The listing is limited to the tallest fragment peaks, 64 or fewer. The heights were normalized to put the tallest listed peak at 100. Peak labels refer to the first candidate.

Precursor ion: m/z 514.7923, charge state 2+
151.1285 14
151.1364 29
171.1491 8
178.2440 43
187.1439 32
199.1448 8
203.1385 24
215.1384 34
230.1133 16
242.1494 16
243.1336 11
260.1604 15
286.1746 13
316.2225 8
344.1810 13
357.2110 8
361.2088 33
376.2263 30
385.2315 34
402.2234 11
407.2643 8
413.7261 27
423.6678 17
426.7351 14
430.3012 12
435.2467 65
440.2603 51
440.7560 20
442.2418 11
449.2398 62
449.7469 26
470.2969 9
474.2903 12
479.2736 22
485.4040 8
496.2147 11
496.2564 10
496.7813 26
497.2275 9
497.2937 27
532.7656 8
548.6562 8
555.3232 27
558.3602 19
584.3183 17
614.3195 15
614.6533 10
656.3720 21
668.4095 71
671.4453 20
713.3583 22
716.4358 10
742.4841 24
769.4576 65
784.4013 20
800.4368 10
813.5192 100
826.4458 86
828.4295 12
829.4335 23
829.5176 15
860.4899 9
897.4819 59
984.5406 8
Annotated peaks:
203.14	y2+
316.22	y3+
344.18	int TEL
413.73	b7++
449.24	b8++
479.27	y8++
584.32	b5+
713.36	b6+
826.45	b7+
860.49	y7+
897.48	b8+
Ranked matches: {"APKWTELAL": "almost certain, 99%"}
Modified residues: none | Precursor error: -0.2 ppm | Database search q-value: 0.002 | Source protein: Tyrosine-protein kinase JAK3 (JAK3, P52333) | Stretches of unproven order: K3-T5

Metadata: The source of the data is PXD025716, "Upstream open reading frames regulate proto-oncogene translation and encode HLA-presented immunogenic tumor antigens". Species of origin: Homo sapiens. Experimental condition: material: CD34-enriched hematopoietic progenitor cells from mobilized blood; clinical group: benign (no hematological malignancy); extract: HLA class I peptides (W6/32 immunoaffinity); method: nano-LC-MS/MS, Orbitrap Fusion Lumos, CID, positive. Keep in mind that nobody digested this sample with a protease before measuring it. Precursor fragmentation: CID.